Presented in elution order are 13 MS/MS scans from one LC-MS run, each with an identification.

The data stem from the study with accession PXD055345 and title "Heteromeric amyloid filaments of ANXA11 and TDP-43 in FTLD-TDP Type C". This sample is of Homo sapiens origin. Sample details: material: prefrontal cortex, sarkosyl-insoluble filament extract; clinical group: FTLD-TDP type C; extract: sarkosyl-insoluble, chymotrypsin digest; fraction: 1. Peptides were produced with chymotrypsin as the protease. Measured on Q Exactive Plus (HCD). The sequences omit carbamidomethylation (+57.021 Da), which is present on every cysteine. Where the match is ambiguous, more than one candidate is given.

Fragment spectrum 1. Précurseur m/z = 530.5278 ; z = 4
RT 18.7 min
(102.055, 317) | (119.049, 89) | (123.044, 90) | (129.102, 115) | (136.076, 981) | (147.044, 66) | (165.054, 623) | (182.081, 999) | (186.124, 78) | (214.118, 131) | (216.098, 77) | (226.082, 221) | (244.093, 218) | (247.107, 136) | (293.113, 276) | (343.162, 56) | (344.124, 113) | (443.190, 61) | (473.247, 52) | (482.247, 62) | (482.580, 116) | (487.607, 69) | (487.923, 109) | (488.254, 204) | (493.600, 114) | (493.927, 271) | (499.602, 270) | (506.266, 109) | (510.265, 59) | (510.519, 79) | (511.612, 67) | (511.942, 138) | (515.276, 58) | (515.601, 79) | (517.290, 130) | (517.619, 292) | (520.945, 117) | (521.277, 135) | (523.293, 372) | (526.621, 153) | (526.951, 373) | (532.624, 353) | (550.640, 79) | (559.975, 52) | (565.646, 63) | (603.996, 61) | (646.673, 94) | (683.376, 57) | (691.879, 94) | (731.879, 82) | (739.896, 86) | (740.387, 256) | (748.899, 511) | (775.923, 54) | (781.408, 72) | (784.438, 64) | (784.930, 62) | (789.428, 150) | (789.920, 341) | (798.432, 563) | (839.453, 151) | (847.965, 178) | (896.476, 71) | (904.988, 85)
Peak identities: 182.081 (y1+ +Y), 691.879 (b11++), 748.899 (b12++ +N), 499.602 (b12+++), 798.432 (b13++ +V), 532.624 (b13+++), 847.965 (b14++ +V), 565.646 (b14+++), 904.988 (b15++ +N), 646.673 (b16+++ +E), 293.113 (y2-H2O+), 739.896 (b12-H2O++), 740.387 (b12-NH3++), 789.428 (b13-H2O++), 789.920 (b13-NH3++), 839.453 (b14-NH3++), 896.476 (b15-NH3++), 186.124 (internal NV-CO), 214.118 (internal NV), 216.098 (internal NE-CO), 226.082 (internal NE-H2O), 244.093 (internal NE), 343.162 (internal ENV), 102.055 (E immonium), 136.076 (Y immonium)
Possible sequences:
* QKRQKQVKDNENVVNEY, good
Mods: none
Explained intensity: 57%
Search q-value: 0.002
Protein match: Fibrinogen beta chain (FGB, P02675)
Taxon: Homo sapiens
Observed mass: 2118.082 Da

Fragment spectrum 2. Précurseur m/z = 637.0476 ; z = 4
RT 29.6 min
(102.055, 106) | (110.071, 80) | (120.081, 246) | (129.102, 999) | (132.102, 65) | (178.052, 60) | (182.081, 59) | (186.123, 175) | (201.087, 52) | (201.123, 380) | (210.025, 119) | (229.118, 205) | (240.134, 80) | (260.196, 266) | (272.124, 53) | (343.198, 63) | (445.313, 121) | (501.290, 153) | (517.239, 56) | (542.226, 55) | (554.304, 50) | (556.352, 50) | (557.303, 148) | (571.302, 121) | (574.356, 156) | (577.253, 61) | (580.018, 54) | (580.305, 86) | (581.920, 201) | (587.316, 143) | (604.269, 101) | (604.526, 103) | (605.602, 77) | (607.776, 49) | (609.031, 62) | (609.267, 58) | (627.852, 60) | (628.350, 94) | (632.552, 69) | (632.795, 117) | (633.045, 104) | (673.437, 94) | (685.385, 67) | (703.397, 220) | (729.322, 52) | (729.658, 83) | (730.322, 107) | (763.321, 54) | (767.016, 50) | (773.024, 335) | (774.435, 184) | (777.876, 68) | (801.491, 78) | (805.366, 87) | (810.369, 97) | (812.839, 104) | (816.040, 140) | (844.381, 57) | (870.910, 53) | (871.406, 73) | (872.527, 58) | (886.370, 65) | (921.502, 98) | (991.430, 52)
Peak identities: 132.102 (y1+ +L), 260.196 (y2+ +K), 445.313 (y4+ +GK), 574.356 (y5+ +E), 703.397 (y6+ +E), 774.435 (y7+ +A), 921.502 (y8+ +F), 777.876 (y13++), 870.910 (y15++ +AD), 730.322 (y18+++ +CCK), 773.024 (y19+++ +K), 580.018 (y19++++), 816.040 (y20+++ +E), 229.118 (b2+ +VE), 517.239 (b4+ +KC), 805.366 (b6+ +CK), 991.430 (b8+ +AD), 812.839 (b13++), 542.226 (b13+++), 886.370 (b14++ +F), 685.385 (y6-H2O+), 343.198 (y6-H2O++), 609.267 (b10-NH3++), 201.123 (a2+), 632.552 (prec-H2O++++), 632.795 (prec-NH3++++), 186.123 (internal GK), 201.087 (internal AE), 577.253 (internal KCCK), 102.055 (E immonium), 120.081 (F immonium), 633.045 (prec-NH3++++ isotope), 871.406 (y15++ isotope)
Possible sequences:
* VEKCCKADDKETCFAEEGKKL, firm
Mods: only the fixed ones
Explained intensity: 53%
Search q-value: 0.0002
Protein match: Albumin (ALB, P02768)
Taxon: Homo sapiens
Observed mass: 2544.161 Da
Probable co-eluting peptide: VGDEAQSKRGIL/2 at m/z 636.85, with 272.124 (b3+), 673.437 (y6+), 801.491 (y7+), 872.527 (y8+)

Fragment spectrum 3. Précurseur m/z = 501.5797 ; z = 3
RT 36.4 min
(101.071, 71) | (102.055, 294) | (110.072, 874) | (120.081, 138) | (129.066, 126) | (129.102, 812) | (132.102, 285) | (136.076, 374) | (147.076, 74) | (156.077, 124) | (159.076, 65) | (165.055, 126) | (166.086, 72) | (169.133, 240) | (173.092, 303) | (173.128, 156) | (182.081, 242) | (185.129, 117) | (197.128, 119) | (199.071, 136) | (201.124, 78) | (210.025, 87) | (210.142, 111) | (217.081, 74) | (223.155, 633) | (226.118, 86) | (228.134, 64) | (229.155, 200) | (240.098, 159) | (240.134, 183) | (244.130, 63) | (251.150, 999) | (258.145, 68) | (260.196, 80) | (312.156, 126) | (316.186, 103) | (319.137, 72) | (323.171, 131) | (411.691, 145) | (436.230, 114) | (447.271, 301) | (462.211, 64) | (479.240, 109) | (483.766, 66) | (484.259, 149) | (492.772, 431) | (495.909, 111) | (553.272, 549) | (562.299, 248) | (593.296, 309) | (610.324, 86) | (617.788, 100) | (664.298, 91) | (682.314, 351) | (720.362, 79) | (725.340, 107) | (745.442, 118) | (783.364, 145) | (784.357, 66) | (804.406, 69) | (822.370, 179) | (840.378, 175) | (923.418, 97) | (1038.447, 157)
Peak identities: 182.081 (y1+ +Y), 553.272 (y4+ +NRT), 682.314 (y5+ +E), 783.364 (y6+ +T), 840.378 (y7+ +G), 251.150 (b2+ +HL), 447.271 (b4+ +PV), 562.299 (b5+ +D), 720.362 (b7+ +TG), 664.298 (y5-H2O+), 822.370 (y7-H2O+), 411.691 (y7-H2O++), 923.418 (y8-H2O+), 462.211 (y8-H2O++), 1038.447 (y9-H2O+), 617.788 (y11-H2O++), 323.171 (b6-H2O++), 223.155 (a2+), 159.076 (internal TG), 169.133 (internal PV-CO), 197.128 (internal PV), 199.071 (internal DT-H2O), 217.081 (internal DT), 312.156 (internal PVD), 102.055 (E immonium), 110.072 (H immonium), 136.076 (Y immonium)
Possible sequences:
* HLPVDTGTENRTY, firm
Mods: none
Explained intensity: 56%
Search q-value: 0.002
Protein match: Protein FAM168A (FAM168A, Q92567)
Taxon: Homo sapiens
Observed mass: 1501.717 Da

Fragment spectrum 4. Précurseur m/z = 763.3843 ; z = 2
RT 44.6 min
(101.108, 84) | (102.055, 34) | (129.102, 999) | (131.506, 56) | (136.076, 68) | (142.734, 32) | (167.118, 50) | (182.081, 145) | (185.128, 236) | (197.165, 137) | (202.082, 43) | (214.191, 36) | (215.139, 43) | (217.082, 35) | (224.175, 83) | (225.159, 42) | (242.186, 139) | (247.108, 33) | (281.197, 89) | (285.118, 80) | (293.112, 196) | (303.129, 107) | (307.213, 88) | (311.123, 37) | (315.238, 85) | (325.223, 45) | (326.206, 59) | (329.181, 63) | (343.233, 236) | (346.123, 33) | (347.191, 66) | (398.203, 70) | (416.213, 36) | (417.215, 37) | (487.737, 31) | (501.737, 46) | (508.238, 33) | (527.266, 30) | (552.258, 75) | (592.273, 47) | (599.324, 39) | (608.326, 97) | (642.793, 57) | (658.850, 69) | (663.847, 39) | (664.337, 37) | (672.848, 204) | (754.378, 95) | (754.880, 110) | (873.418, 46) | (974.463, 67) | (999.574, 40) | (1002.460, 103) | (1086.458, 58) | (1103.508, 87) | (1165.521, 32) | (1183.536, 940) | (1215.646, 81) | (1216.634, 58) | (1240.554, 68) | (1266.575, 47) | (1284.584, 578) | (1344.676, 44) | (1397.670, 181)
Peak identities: 182.081 (y1+ +Y), 311.123 (y2+ +E), 1183.536 (y11+), 592.273 (y11++), 1284.584 (y12+ +T), 642.793 (y12++), 1397.670 (y13+ +I), 242.186 (b2+ +KI), 343.233 (b3+ +T), 999.574 (b10+), 1215.646 (b12+ +SE), 608.326 (b12++), 672.848 (b13++ +E), 293.112 (y2-H2O+), 1165.521 (y11-H2O+), 1266.575 (y12-H2O+), 224.175 (b2-H2O+), 225.159 (b2-NH3+), 325.223 (b3-H2O+), 326.206 (b3-NH3+), 599.324 (b12-H2O++), 663.847 (b13-H2O++), 664.337 (b13-NH3++), 101.108 (a1+), 214.191 (a2+), 315.238 (a3+), 754.378 (prec-H2O++), 215.139 (internal IT), 217.082 (internal SE), 346.123 (internal SEE), 102.055 (E immonium), 136.076 (Y immonium), 754.880 (prec-H2O++ isotope)
Possible sequences:
* KITPGARGAFSEEY, good
Mods: none
Explained intensity: 57%
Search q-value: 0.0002
Protein match: 2',3'-cyclic-nucleotide 3'-phosphodiesterase (CNP, P09543)
Taxon: Homo sapiens
Observed mass: 1524.754 Da

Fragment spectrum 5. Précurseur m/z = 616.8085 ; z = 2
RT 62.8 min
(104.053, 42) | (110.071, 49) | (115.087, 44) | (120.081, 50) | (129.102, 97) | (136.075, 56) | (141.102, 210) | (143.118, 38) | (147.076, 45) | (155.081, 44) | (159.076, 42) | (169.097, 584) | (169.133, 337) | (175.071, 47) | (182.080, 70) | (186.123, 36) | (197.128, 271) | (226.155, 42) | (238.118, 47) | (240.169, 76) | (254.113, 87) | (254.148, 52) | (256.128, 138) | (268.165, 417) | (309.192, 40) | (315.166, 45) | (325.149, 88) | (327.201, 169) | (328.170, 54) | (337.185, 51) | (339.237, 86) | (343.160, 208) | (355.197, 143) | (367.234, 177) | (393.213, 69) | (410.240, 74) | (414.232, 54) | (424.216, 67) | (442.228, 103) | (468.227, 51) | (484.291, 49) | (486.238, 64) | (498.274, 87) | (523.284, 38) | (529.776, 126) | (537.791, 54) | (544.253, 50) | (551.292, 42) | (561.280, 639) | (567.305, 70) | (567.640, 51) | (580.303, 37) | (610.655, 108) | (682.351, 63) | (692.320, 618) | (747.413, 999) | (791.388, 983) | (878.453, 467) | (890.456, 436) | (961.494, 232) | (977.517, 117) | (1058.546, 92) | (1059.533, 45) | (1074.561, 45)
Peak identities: 561.280 (y5+), 692.320 (y6+ +M), 791.388 (y7+ +V), 890.456 (y8+ +V), 961.494 (y9+ +A), 1058.546 (y10+ +P), 529.776 (y10++), 175.071 (b2+ +SS), 343.160 (b4+ +PA), 442.228 (b5+ +V), 544.253 (y5-NH3+), 254.113 (b3-H2O+), 325.149 (b4-H2O+), 424.216 (b5-H2O+), 523.284 (b6-H2O+), 147.076 (a2+), 315.166 (a4+), 414.232 (a5+), 268.165 (internal PAV), 328.170 (internal VMP), 367.234 (internal PAVV), 498.274 (internal PAVVM), 104.053 (M immonium)
Possible sequences:
* SSPAVVMPTMGR, firm
Mods: none
Explained intensity: 48%
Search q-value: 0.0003
Protein match: Methylmalonate-semialdehyde/malonate-semialdehyde dehydrogenase [acylating], mitochondrial (ALDH6A1, Q02252)
Taxon: Homo sapiens
Observed mass: 1231.602 Da
Probable co-eluting peptide: TGPVMPVRNVY/2 at m/z 616.83, with 159.076 (b2+), 182.080 (y1+), 256.128 (b3+), 355.197 (b4+), 486.238 (b5+), 551.292 (y4+), 747.413 (y6+), 878.453 (y7+), 977.517 (y8+)

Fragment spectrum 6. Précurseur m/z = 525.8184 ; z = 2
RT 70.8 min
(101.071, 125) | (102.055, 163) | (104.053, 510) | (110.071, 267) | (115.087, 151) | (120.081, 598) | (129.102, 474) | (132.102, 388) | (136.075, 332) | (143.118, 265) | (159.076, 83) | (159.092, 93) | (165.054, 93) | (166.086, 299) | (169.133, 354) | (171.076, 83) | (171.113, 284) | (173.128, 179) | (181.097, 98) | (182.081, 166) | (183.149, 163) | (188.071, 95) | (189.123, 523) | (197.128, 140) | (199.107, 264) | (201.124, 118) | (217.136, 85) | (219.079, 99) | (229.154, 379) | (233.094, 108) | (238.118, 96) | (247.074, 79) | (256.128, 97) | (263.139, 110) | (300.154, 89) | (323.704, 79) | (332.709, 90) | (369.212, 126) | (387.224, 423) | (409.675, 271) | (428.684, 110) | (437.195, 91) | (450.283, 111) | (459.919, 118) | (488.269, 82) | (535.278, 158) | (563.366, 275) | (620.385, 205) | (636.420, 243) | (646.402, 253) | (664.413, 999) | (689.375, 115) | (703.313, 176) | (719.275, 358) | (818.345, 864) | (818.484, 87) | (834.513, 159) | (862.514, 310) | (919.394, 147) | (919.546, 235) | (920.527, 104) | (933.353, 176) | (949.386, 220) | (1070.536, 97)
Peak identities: 132.102 (y1+ +L), 189.123 (y2+ +G), 387.224 (y4+ +PT), 488.269 (y5+ +T), 450.283 (b4+), 563.366 (b5+ +L), 664.413 (b6+ +T), 332.709 (b6++), 862.514 (b8+ +PT), 171.113 (y2-H2O+), 369.212 (y4-H2O+), 646.402 (b6-H2O+), 323.704 (b6-H2O++), 636.420 (a6+), 834.513 (a8+), 238.118 (internal PTG-H2O), 256.128 (internal PTG), 300.154 (internal TPT)
Possible sequences:
* RPPVLTPTGL, firm
Mods: none
Explained intensity: 33%
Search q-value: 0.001
Protein match: RIMS-binding protein 2 (RIMBP2, O15034)
Taxon: Homo sapiens
Observed mass: 1049.622 Da

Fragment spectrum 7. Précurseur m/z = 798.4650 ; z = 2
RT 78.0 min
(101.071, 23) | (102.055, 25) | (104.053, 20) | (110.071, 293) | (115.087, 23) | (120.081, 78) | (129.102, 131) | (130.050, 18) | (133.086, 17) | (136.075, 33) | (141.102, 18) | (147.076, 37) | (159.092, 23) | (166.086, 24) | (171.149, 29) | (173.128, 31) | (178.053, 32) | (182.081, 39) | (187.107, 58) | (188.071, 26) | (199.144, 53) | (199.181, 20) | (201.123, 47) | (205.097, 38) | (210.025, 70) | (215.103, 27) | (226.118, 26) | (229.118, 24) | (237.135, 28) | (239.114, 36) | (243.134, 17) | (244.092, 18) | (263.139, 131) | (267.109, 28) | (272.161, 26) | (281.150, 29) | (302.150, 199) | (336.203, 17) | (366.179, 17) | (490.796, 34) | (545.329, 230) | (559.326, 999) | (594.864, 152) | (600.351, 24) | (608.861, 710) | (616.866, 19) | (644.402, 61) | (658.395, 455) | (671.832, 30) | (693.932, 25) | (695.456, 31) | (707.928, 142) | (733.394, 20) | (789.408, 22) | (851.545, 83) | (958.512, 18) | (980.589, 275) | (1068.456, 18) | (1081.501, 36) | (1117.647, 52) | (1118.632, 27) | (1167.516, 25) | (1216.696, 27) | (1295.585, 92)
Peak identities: 182.081 (y1+ +Y), 281.150 (y2+ +V), 695.456 (b6+), 851.545 (b8+ +GV), 980.589 (b9+ +E), 490.796 (b9++), 1117.647 (b10+ +H), 559.326 (b10++), 608.861 (b11++ +V), 658.395 (b12++ +V), 707.928 (b13++ +V), 263.139 (y2-H2O+), 600.351 (b11-NH3++), 199.181 (a2+), 171.149 (internal VV-CO), 199.144 (internal VV), 201.123 (internal VE-CO), 229.118 (internal VE), 237.135 (internal HV), 239.114 (internal EH-CO), 267.109 (internal EH), 336.203 (internal HVV), 366.179 (internal VEH), 101.071 (Q immonium), 102.055 (E immonium), 110.071 (H immonium), 136.075 (Y immonium)
Possible sequences:
* LLARQIGVEHVVVY, firm
Mods: none
Explained intensity: 68%
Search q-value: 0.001
Protein match: Elongation factor Tu, mitochondrial (TUFM, P49411)
Taxon: Homo sapiens
Observed mass: 1594.915 Da

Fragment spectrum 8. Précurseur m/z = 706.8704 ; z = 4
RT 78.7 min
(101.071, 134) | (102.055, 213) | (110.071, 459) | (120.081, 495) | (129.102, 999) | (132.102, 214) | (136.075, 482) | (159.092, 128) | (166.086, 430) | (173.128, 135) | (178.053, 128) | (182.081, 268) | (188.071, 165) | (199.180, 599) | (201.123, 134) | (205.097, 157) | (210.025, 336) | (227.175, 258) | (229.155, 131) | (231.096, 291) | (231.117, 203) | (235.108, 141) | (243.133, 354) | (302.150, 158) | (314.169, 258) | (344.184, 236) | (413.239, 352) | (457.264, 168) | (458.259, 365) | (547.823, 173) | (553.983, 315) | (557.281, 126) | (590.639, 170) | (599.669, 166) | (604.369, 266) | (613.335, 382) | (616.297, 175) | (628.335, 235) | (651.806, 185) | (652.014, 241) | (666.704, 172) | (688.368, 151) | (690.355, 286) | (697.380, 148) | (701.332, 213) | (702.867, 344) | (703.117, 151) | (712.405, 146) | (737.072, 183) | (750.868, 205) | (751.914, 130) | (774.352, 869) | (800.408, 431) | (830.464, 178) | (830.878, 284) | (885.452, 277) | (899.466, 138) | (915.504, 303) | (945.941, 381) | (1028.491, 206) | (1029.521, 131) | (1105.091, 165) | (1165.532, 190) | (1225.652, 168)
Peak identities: 205.097 (y1+ +W), 690.355 (y5+), 915.504 (y7+ +PK), 458.259 (y7++), 1225.652 (y10+ +PVN), 613.335 (y10++), 712.405 (y12++ +VV), 830.464 (y14++ +HV), 553.983 (y14+++), 599.669 (y15+++ +H), 1105.091 (y19++), 737.072 (y19+++), 628.335 (y22++++ +DSV), 899.466 (y24+++ +GE), 616.297 (b6+), 1028.491 (b10+), 1165.532 (b11+ +H), 651.806 (b12++ +H), 701.332 (b13++ +V), 750.868 (b14++ +V), 800.408 (b15++ +V), 457.264 (y3-NH3+), 102.055 (E immonium), 110.071 (H immonium), 159.092 (W immonium)
Possible sequences:
* KGEDSVPDTVHHVVVPVNPKTDRLW, good
Mods: none
Explained intensity: 35%
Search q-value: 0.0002
Protein match: ATP-dependent RNA helicase DDX1 (DDX1, Q92499)
Taxon: Homo sapiens
Observed mass: 2823.452 Da

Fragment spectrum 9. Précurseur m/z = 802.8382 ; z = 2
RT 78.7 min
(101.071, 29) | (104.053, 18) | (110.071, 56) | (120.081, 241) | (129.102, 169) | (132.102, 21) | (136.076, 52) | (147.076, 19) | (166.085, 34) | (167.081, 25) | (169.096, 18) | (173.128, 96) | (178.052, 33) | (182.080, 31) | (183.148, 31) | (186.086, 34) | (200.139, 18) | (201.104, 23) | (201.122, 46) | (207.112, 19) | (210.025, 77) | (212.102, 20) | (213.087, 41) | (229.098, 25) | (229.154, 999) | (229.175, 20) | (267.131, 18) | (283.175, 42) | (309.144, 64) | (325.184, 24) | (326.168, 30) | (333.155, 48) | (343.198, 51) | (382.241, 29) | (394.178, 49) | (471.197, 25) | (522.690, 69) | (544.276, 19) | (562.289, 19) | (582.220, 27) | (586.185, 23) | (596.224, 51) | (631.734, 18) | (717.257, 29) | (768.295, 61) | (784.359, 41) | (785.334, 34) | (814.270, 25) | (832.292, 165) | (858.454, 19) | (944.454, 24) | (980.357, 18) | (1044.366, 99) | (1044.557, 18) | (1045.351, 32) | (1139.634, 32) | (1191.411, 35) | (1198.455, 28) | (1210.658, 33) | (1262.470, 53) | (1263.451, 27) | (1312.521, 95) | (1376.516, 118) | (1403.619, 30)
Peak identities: 132.102 (y1+ +L), 229.154 (y2+ +P), 343.198 (y3+ +N), 471.197 (b4+), 717.257 (b6+ +MD), 832.292 (b7+ +D), 1044.366 (b9+ +PD), 522.690 (b9++), 596.224 (b10++ +F), 1262.470 (b11+ +A), 631.734 (b11++), 1376.516 (b12+ +N), 325.184 (y3-H2O+), 326.168 (y3-NH3+), 544.276 (y5-NH3+), 229.098 (b2-H2O+), 768.295 (b7-CH4SO+), 814.270 (b7-H2O+), 1312.521 (b12-CH4SO+), 186.086 (internal AN), 212.102 (internal NP), 213.087 (internal DP), 333.155 (internal FAN), 104.053 (M immonium), 110.071 (H immonium), 120.081 (F immonium)
Possible sequences:
* VM[+15.9949]SHMDDPDFANPL, good
* VMSHM[+15.9949]DDPDFANPL, speculative
Mods: oxidation on M2
Explained intensity: 64%
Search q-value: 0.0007
Protein match: Ubiquitin carboxyl-terminal hydrolase 5 (USP5, P45974)
Taxon: Homo sapiens
Observed mass: 1603.662 Da

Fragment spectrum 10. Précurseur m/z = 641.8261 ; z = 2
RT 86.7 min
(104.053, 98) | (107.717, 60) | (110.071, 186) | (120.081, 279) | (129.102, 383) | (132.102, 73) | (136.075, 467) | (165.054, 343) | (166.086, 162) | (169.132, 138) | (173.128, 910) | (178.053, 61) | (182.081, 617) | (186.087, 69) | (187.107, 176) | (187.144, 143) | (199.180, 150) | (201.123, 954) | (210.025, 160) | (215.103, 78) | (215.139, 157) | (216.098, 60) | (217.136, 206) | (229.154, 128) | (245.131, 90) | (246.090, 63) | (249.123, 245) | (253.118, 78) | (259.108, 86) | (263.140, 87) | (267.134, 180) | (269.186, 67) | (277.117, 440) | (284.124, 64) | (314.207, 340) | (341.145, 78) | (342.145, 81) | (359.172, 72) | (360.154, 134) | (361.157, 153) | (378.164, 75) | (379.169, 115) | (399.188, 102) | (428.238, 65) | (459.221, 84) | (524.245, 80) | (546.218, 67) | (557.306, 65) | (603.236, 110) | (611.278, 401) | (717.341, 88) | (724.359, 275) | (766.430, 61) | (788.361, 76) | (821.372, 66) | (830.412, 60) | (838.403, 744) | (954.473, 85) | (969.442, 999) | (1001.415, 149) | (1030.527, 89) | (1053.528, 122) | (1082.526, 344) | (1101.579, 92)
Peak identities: 182.081 (y1+ +Y), 253.118 (y2+ +A), 524.245 (y4+ +RD), 611.278 (y5+ +S), 724.359 (y6+ +L), 838.403 (y7+ +N), 969.442 (y8+ +M), 1082.526 (y9+ +I), 201.123 (b2+ +SL), 314.207 (b3+ +I), 1030.527 (b9+), 821.372 (y7-NH3+), 173.128 (a2+), 217.136 (internal IM-CO), 245.131 (internal IM), 246.090 (internal MN), 359.172 (internal IMN), 104.053 (M immonium), 136.075 (Y immonium)
Possible sequences:
* SLIMNLSRDAY, firm
Mods: none
Explained intensity: 54%
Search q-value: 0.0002
Protein match: Peroxisomal membrane protein 11B (PEX11B, O96011)
Taxon: Homo sapiens
Observed mass: 1281.638 Da

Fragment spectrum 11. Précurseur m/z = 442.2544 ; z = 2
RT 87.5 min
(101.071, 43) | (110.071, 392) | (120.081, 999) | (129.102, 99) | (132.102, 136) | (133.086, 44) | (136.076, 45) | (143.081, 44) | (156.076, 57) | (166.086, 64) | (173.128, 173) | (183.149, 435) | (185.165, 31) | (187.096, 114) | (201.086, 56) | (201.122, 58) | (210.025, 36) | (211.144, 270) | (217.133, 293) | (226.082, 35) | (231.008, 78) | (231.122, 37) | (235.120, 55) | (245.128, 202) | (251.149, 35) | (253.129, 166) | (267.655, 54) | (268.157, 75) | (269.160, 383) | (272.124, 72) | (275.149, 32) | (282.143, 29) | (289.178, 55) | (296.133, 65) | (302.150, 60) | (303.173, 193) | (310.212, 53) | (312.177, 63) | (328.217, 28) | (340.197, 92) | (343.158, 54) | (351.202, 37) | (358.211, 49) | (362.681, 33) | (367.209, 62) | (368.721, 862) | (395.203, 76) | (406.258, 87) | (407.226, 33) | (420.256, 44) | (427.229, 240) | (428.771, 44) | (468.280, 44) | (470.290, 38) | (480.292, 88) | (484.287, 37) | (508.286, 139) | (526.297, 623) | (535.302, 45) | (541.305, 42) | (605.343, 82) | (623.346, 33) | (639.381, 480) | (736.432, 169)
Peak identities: 132.102 (y1+ +L), 269.160 (y2+ +H), 340.197 (y3+ +A), 427.229 (y4+ +S), 526.297 (y5+ +V), 639.381 (y6+ +L), 736.432 (y7+ +P), 368.721 (y7++), 245.128 (b2+ +FP), 358.211 (b3+ +L), 251.149 (y2-H2O+), 508.286 (y5-H2O+), 217.133 (a2+), 183.149 (internal PL-CO), 211.144 (internal PL), 296.133 (internal SAH), 310.212 (internal PLV), 395.203 (internal VSAH), 468.280 (internal PLVSA), 605.343 (internal PLVSAH), 110.071 (H immonium), 120.081 (F immonium)
Possible sequences:
* FPLVSAHL, firm
Mods: none
Explained intensity: 70%
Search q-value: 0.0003
Protein match: Testis-expressed protein 10 (TEX10, Q9NXF1)
Taxon: Homo sapiens
Observed mass: 882.494 Da

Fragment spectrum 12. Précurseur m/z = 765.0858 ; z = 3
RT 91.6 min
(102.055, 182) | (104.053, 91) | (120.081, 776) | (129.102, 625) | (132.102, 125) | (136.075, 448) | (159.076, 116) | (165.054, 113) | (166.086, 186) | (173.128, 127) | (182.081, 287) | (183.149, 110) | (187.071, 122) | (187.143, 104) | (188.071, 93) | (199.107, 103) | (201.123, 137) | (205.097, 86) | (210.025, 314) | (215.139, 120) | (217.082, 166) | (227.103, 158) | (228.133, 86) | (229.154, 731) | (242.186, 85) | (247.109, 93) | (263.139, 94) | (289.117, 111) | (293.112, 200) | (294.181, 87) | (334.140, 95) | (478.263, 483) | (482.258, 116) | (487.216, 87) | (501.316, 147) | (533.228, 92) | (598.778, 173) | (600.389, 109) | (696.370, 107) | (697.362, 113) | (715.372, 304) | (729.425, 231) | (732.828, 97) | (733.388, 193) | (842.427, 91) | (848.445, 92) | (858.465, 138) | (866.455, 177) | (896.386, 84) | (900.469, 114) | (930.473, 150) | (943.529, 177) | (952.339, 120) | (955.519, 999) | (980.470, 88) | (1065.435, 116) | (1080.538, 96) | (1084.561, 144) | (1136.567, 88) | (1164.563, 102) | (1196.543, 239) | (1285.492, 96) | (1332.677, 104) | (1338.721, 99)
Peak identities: 132.102 (y1+ +L), 501.316 (y4+ +VNR), 729.425 (y6+ +EV), 858.465 (y7+ +E), 955.519 (y8+ +P), 478.263 (y8++), 1084.561 (y9+ +E), 242.186 (b2+ +IK), 1338.721 (b13+), 102.055 (E immonium)
Possible sequences:
* IKNPSTSLGPTLEPEEVVNRL, good
Mods: none
Explained intensity: 22%
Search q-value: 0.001
Protein match: Estradiol 17-beta-dehydrogenase 11 (HSD17B11, Q8NBQ5)
Taxon: Homo sapiens
Observed mass: 2292.236 Da

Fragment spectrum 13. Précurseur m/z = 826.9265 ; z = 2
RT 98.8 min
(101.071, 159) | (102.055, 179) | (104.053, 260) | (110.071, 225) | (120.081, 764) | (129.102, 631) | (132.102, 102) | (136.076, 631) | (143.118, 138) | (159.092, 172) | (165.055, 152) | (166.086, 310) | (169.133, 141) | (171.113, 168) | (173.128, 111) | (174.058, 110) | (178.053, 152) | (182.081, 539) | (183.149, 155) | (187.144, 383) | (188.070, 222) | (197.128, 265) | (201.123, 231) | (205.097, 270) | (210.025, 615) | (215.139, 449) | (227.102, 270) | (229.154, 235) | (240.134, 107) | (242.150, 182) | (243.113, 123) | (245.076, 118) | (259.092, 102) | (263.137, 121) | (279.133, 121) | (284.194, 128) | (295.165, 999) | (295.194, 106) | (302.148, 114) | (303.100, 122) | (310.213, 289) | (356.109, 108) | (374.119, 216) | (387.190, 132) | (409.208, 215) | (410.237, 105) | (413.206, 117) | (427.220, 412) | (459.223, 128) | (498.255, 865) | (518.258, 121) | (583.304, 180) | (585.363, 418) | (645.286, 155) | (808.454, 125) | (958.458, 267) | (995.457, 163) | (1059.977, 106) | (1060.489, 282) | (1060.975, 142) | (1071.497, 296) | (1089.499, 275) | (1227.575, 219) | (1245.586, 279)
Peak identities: 182.081 (y1+ +Y), 295.165 (y2+ +I), 215.139 (b2+ +TL), 958.458 (b9+), 1089.499 (b10+ +M), 1245.586 (b12+ +VG), 197.128 (b2-H2O+), 310.213 (b3-H2O+), 583.304 (b6-H2O+), 1071.497 (b10-H2O+), 1227.575 (b12-H2O+), 187.144 (a2+), 284.194 (internal GII), 102.055 (E immonium), 104.053 (M immonium), 136.076 (Y immonium)
Possible sequences:
* TLLSEGIDEMVGIIY, good
Mods: none
Explained intensity: 35%
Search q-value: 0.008
Protein match: U5 small nuclear ribonucleoprotein 200 kDa helicase (SNRNP200, O75643)
Taxon: Homo sapiens
Observed mass: 1651.838 Da